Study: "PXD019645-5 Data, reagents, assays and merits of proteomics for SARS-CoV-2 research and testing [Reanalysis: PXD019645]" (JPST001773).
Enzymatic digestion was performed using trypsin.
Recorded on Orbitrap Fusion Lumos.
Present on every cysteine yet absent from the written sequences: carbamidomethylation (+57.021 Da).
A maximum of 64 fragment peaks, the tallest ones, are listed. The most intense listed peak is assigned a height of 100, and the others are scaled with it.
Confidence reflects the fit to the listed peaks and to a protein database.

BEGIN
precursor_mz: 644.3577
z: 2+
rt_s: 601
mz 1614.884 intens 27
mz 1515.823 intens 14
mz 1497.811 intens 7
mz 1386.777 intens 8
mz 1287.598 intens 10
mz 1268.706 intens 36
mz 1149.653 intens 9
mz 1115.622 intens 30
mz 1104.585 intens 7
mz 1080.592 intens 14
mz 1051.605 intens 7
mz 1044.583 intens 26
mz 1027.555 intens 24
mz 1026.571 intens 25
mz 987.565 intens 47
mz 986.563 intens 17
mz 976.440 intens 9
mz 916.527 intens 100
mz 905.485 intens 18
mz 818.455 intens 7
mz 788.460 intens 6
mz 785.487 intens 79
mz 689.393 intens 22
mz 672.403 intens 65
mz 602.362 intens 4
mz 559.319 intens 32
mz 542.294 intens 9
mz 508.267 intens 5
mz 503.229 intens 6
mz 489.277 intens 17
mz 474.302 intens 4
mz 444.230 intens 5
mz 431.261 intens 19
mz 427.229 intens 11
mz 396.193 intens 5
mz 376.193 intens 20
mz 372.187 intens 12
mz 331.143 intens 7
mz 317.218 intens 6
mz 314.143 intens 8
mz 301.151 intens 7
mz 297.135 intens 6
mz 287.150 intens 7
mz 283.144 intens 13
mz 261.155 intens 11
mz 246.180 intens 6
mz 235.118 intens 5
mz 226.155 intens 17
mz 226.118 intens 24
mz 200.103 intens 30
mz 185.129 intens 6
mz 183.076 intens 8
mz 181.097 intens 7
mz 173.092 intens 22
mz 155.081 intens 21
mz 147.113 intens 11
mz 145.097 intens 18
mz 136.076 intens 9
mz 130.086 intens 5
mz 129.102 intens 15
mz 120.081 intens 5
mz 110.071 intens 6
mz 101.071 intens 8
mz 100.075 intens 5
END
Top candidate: ATAQMLLQNAVK (0.99)
Mods: none | Precursor error: -0.6 ppm | Share of listed intensity explained: 57% | Bonds covered: 10 of 11 | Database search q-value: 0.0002 | Neutral mass: 1286.701 Da | Order not shown by the fragments: A1-T2
Marked peaks:
Q immonium 101.071
y1-H2O 129.102
y1-NH3 130.086
a2 145.097
y1 147.113
b2-H2O 155.081
b2 173.092
int(AQ) 200.103
b3-H2O 226.118
y2 246.180
int(TAQ) 301.151
int(QNA) 314.143
y3 317.218
int(AQM) 331.143
b4 372.187
int(LQNA) 427.229
y4 431.261
int(AQML) 444.230
b5 503.229
y5-NH3 542.294
y5 559.319
y6 672.403
y7 785.487
y8 916.527
y9-NH3 1027.555
y9 1044.583
y10 1115.622